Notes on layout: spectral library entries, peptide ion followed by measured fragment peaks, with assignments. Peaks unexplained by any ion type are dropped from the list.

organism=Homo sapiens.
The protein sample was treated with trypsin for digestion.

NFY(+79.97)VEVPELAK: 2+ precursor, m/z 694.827
343.108|0.09 internal Y(+79.97)V
488.125|0.08 b3-NH3
505.148|0.55 b3
557.327|1.00 y5
587.193|0.10 b4-NH3
604.228|0.17 b4
637.808|0.27 y10²⁺
656.398|0.54 y6
716.235|0.11 b5-NH3
733.261|0.12 b5
785.439|0.36 y7
832.331|0.15 b6
884.513|0.40 y8
1127.546|0.18 y9
Posterior probability: 0.99